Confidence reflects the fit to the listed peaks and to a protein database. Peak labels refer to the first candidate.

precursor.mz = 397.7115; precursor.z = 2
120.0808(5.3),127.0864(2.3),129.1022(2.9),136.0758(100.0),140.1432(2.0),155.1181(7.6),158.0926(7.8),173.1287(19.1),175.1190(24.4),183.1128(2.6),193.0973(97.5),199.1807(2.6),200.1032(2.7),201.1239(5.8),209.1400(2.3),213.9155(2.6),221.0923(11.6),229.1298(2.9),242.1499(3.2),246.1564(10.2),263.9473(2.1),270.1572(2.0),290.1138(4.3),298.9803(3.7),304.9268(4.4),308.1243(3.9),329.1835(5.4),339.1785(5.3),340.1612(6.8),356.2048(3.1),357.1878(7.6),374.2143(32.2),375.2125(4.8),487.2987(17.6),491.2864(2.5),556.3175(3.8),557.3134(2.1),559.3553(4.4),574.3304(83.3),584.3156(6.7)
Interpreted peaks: 175.1190 [y1], 246.1564 [y2], 374.2143 [y3], 487.2987 [y4], 574.3304 [y5], 221.0923 [b2], 308.1243 [b3], 158.0926 [y1-NH3], 229.1298 [y2-NH3], 356.2048 [y3-H2O], 357.1878 [y3-NH3], 556.3175 [y5-H2O], 290.1138 [b3-H2O], 193.0973 [a2], 173.1287 [internal-SI-CO], 183.1128 [internal-SI-H2O], 200.1032 [internal-QA], 201.1239 [internal-SI], 242.1499 [internal-IQ], 329.1835 [internal-SIQ], 136.0758 [immonium Y]
Sequence: GYSIQAR [0.75]; or GYSLQAR [0.25]
Leucine and isoleucine cannot be told apart here.
Observed mass: 793.408 Da

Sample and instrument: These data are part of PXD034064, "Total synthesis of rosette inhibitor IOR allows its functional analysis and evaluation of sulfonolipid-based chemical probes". Protease for the digest: trypsin.